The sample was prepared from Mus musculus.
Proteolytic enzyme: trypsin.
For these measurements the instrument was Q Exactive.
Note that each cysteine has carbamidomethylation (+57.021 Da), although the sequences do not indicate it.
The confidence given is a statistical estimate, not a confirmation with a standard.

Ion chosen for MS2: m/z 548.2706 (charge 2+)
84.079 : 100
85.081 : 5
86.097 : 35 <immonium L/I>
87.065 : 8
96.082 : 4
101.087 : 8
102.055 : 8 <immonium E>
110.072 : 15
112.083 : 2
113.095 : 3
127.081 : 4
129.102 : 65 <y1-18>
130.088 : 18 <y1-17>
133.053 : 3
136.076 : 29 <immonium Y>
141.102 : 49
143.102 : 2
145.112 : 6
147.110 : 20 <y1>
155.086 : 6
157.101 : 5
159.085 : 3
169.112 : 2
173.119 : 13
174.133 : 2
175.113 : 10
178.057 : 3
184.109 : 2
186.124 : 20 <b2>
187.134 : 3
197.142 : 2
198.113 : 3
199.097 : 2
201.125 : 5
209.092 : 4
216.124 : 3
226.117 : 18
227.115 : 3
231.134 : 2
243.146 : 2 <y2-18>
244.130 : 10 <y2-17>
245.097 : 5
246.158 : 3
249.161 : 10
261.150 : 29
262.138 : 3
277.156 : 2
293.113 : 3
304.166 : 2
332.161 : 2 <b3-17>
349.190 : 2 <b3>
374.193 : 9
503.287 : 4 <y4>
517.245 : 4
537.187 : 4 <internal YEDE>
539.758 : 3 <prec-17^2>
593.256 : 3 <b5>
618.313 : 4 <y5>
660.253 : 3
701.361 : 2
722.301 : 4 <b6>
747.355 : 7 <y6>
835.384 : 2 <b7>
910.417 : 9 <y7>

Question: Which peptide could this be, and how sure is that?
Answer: GKYEDEINK
ID confidence: 99%

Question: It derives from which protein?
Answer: Predicted pseudogene 5478 (Gm5478, A0A2R8VHP3), residues 201 to 209.

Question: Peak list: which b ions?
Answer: b2, b3, b5, b6 and b7.

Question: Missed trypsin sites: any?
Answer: Missed sites: 1, after K2.